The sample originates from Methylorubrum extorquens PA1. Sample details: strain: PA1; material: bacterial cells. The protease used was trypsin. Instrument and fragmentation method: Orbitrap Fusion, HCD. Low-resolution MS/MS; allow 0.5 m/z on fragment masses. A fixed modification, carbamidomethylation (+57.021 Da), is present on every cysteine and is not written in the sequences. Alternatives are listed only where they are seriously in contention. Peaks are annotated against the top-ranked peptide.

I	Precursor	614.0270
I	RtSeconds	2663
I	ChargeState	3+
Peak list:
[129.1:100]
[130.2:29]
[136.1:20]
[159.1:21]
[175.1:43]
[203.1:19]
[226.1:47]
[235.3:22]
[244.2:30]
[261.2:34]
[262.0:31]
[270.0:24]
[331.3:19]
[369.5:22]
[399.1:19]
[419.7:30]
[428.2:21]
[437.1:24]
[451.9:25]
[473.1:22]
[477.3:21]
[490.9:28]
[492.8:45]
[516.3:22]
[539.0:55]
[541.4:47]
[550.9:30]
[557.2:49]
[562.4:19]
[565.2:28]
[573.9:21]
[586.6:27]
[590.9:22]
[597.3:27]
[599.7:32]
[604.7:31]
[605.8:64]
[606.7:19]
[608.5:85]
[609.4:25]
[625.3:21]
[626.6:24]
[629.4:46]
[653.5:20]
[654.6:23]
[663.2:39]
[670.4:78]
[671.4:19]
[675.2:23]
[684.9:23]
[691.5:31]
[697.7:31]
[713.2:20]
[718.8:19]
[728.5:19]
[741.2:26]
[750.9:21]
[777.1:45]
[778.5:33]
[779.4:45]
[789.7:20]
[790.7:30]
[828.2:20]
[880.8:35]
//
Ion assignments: 261.2 (y2), 516.3 (y5), 728.5 (y7), 270.0 (b2), 541.4 (b5), 670.4 (b6), 492.8 (b9²⁺), 557.2 (b10²⁺), 663.2 (b12²⁺), 741.2 (b14²⁺), 790.7 (b15²⁺), 244.2 (y2-NH3), 597.3 (y6-H2O), 129.1 (a1 or y1-H2O), 428.2 (b4 or b8²⁺), 671.4 (b6+i)
Candidates, best first:
  RISAIEKGEQIVVGVNK, 0.98
Modifications: none
Chemical formula: C80H142N24O25
Mass error: +0.7 ppm
Matched intensity: 30%
Bonds covered: 8 of 16
Protein: Protein meaA (KEC54_01200, A0AAX3WFR7)
Protein positions: 393-409
Species: Methylorubrum extorquens
Measured neutral mass: 1839.059 Da